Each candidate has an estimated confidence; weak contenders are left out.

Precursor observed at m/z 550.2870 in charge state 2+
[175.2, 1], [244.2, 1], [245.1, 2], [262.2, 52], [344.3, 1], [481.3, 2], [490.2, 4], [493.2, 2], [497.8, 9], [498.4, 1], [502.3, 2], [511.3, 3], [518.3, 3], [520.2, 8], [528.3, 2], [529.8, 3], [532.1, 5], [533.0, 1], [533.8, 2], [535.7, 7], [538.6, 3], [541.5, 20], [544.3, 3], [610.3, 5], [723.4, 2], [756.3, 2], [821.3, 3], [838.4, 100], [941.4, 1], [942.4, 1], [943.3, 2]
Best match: (+229.16)-NHELDSR 0.99
Chemical formula: C42[13C]4H75N14[15N]O16; Intensity explained: 75%; Cleavages seen: 4 of 6; Protein match: Multifunctional protein CAD (Cad, A0A8I5ZMM2); Species: Rattus norvegicus; Precursor neutral mass: 1098.559 Da; Termini: one end was not made by the enzyme; Stretches of unproven order: N1-H2, S6-R7
Marked peaks: {"838.4": "b5", "262.2": "y2", "541.5": "p-H2O++", "610.3": "b3", "490.2": "y4", "821.3": "b5-NH3", "245.1": "y2-NH3", "481.3": "b2", "723.4": "b4"}

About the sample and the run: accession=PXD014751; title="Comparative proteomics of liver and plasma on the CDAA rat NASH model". This sample is of Rattus norvegicus origin. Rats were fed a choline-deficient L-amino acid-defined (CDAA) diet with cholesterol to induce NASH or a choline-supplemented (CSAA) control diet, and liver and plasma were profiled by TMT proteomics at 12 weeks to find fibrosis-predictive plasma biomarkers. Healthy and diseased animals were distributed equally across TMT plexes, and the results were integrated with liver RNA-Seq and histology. The sample: strain: Han Wistar (RjHan:WI); time: 12 weeks on diet; diet: CDAA and CSAA animals mixed in one TMT plex. Peptides were generated by digestion with trypsin. The mass spectrometer used was Orbitrap Fusion Lumos, with CID as the fragmentation method. MS2 resolution: low (0.5 m/z tolerance).